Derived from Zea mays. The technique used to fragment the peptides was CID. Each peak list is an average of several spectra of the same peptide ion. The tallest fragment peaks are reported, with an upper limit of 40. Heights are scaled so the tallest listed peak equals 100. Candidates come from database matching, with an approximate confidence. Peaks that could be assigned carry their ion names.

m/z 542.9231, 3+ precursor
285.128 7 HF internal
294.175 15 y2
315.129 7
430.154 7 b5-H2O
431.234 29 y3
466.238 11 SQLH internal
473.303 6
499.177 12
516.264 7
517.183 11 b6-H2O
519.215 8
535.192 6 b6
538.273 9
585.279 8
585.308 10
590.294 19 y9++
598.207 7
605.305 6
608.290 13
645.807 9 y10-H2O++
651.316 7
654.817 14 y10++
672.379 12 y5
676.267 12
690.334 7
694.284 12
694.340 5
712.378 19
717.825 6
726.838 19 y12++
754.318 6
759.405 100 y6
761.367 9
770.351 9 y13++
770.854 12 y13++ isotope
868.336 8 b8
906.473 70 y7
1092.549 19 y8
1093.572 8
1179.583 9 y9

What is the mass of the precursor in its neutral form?
1625.747 Da, i.e. (m/z − 1.00728) × 3.

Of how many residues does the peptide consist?
A total of 14 residues.

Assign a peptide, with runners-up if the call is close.
SSGSESWFSQLHFK
Assignment confidence: almost certain
Also possible: none close

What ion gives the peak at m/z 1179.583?
The peak at m/z 1179.583 is the ion y9, which here means the last 9 residues (SWFSQLHFK), charge 1+.

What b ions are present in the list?
b6 and b8.

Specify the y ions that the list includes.
y2, y3, y5, y6, y7, y8, y9, y10, y12 and y13.

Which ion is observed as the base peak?
m/z 759.405 is identified as y6, representing the last 6 residues (SQLHFK), charge 1+.